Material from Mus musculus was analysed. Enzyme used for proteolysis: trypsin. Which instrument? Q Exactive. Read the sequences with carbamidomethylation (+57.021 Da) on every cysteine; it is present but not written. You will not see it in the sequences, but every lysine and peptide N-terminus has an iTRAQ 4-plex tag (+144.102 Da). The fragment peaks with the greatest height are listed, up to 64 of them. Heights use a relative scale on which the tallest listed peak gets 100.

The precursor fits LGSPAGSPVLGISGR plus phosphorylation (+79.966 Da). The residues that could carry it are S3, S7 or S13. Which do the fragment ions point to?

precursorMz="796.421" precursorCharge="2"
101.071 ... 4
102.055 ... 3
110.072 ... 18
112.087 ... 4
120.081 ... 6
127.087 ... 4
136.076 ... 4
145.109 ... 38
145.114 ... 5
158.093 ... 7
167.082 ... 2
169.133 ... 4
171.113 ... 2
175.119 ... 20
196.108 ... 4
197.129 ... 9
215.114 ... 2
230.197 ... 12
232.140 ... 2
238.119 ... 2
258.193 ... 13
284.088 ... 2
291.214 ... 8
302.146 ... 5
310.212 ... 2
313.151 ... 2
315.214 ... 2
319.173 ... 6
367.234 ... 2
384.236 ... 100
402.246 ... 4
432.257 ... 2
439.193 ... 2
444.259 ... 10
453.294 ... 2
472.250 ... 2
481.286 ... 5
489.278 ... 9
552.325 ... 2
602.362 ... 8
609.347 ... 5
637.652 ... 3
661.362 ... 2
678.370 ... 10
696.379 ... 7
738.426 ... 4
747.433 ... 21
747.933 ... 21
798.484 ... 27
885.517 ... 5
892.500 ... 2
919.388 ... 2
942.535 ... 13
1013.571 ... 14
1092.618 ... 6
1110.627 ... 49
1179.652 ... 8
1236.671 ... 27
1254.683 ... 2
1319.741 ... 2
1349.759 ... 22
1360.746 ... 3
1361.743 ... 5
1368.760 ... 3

With the modification on S3 there is a fit to y10 at 942.535, y11 at 1013.571 and y12 at 1110.627; with it on S7 there is not. It is S3, and not S13, that fits y8 at 798.484, y11 at 1013.571 and y12 at 1110.627. S3 is the site: LGS[+79.9663]PAGSPVLGISGR.

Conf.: 99%
What each peak is: 112.087 -> immonium R-NH3; 145.109 -> cleaved tag; 158.093 -> y1-NH3; 169.133 -> internal-PV-CO; 171.113 -> internal-LG; 175.119 -> y1; 197.129 -> internal-PV; 215.114 -> y2-NH3; 230.197 -> a1; 232.140 -> y2; 258.193 -> b1; 302.146 -> y3-NH3; 310.212 -> internal-PVL; 313.151 -> internal-PAGS; 315.214 -> b2; 319.173 -> y3; 367.234 -> internal-PVLG; 384.236 -> b3-H3PO4; 432.257 -> y4; 472.250 -> y5-NH3; 481.286 -> b4-H3PO4; 489.278 -> y5; 552.325 -> b5-H3PO4; 602.362 -> y6; 609.347 -> b6-H3PO4; 696.379 -> b7-H3PO4; 747.433 -> prec-H3PO4 2+; 747.933 -> prec-H3PO4 2+ isotope; 798.484 -> y8; 885.517 -> y9; 892.500 -> b9-H3PO4; 942.535 -> y10; 1013.571 -> y11; 1092.618 -> y12-H2O; 1110.627 -> y12; 1179.652 -> y13-H3PO4; 1236.671 -> y14-H3PO4; 1319.741 -> b14-H3PO4